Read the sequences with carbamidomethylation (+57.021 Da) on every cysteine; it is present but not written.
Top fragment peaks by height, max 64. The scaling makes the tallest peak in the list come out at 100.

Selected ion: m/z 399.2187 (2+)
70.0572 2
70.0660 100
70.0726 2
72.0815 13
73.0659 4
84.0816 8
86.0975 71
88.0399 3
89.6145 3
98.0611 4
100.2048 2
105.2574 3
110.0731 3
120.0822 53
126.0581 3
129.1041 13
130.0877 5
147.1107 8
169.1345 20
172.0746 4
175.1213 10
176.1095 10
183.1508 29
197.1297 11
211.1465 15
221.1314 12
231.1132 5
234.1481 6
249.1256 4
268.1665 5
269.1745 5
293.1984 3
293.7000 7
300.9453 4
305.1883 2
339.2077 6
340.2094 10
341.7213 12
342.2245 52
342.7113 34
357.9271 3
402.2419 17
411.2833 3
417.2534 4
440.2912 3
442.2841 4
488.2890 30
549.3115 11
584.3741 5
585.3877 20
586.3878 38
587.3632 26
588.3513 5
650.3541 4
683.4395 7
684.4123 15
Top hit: FTFPASK - 0.80; else anything else - 0.20
Identified fragments:
- 70.0660: imm. P
- 84.0816: imm. K-NH3
- 120.0822: imm. F
- 129.1041: y1-H2O+
- 130.0877: y1-NH3+
- 147.1107: y1+
- 221.1314: a2+
- 231.1132: b2-H2O+
- 234.1481: y2+
- 249.1256: b2+
- 305.1883: y3+
- 402.2419: y4+
- 549.3115: y5+
- 650.3541: y6+

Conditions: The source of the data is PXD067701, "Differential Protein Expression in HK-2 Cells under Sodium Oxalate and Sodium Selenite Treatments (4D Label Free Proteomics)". The sample was sourced from Homo sapiens. Experimental condition: strain: HK-2; material: cells. Protein cleavage by trypsin. Tandem mass spectra were obtained on Q Exactive by means of HCD fragmentation.